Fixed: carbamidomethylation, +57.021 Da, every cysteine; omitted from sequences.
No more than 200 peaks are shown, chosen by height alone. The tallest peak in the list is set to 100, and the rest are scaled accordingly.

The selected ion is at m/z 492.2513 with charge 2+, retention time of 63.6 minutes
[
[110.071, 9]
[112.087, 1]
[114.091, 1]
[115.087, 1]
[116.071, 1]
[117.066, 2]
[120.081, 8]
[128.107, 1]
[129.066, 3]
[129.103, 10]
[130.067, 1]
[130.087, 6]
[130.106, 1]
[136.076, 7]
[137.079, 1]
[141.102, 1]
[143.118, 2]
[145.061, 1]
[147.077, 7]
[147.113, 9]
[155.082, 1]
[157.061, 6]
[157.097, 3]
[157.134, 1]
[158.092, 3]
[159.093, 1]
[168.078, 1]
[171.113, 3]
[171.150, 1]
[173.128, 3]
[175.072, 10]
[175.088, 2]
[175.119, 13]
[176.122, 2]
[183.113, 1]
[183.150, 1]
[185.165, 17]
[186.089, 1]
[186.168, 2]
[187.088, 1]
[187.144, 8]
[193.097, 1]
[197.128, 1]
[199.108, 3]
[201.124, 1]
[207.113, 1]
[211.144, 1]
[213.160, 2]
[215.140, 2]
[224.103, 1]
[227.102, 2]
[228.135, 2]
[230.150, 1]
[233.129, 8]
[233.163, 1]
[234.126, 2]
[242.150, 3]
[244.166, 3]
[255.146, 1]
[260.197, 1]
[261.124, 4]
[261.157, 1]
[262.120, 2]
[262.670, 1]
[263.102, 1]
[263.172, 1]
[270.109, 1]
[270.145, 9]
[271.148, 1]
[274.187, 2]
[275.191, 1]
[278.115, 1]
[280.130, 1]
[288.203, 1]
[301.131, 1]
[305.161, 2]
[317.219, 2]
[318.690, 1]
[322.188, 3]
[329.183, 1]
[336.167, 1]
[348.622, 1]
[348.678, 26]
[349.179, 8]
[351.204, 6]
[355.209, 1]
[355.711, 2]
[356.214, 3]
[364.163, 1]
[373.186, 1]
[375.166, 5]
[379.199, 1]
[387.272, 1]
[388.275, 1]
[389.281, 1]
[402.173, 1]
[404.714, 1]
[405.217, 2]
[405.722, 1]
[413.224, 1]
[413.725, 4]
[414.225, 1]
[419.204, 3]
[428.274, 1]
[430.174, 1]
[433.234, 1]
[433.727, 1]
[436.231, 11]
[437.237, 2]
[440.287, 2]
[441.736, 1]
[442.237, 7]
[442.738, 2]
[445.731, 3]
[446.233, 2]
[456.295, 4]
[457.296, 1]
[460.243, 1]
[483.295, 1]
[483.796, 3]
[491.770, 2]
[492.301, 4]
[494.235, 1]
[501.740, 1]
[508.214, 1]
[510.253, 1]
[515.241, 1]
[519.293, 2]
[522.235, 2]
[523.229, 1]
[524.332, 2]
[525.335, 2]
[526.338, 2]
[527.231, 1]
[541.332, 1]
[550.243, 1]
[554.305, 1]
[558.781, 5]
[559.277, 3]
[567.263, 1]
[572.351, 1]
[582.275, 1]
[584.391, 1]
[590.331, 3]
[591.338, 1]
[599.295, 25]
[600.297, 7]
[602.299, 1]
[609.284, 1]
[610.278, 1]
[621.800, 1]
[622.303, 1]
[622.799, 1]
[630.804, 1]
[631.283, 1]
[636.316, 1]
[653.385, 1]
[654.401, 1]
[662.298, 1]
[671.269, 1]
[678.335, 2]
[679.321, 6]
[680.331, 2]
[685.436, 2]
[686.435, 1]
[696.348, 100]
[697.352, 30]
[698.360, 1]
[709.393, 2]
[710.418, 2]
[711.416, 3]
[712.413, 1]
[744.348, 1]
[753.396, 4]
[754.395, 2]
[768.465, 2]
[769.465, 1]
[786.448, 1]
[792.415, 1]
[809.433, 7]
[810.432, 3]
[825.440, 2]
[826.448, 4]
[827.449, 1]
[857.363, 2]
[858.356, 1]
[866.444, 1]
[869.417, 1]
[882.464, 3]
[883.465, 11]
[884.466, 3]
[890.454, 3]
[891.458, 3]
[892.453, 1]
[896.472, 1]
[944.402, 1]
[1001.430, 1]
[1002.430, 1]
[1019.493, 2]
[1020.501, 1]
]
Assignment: SSLPYNFR
Reliability: very high
Modified residues: none; Molecular formula: C45H66N12O13; Precursor error: +0.8 ppm; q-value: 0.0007; Source protein: Trans-1,2-dihydrobenzene-1,2-diol dehydrogenase (A0A8R1WMI4); Residues: 272-279; Taxon: Bombyx mori; Observed mass: 982.488 Da
Peaks accounted for:
112.087: imm. R-NH3
120.081: imm. F
136.076: imm. Y
137.079: imm. Y 13C
147.077: a2
157.061: b2-H2O
158.092: y1-NH3
173.128: internal SL-CO
175.072: b2
175.119: y1
176.122: y1 13C
183.113: internal SL-H2O
183.150: internal LP-CO
201.124: internal SL
211.144: internal LP
233.129: internal PY-CO
234.126: internal NF-CO
261.124: internal PY
262.120: internal NF
270.145: b3-H2O
271.148: b3-H2O 13C
278.115: internal YN
305.161: y2-NH3
322.188: y2
348.678: y5 2+
349.179: y5 2+ 13C
375.166: internal PYN
405.217: y6 2+
405.722: y6 2+ 13C
419.204: y3-NH3
436.231: y3
437.237: y3 13C
522.235: internal PYNF
599.295: y4
600.297: y4 13C
679.321: y5-NH3
680.331: y5-NH3 13C
696.348: y5
697.352: y5 13C
698.360: y5 13C2
809.433: y6
810.432: y6 13C
896.472: y7

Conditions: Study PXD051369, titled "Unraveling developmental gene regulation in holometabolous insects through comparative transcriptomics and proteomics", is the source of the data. The specimen is from Bombyx mori. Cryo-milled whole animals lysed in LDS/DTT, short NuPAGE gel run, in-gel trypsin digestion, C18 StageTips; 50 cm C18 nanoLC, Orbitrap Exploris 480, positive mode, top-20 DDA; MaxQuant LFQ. Experimental condition: material: whole animal; time: pupa, day 3 post-pupation; stage: pupa. Peptides were generated by digestion with trypsin. Spectra were acquired by HCD fragmentation; the instrument was Orbitrap Exploris 480.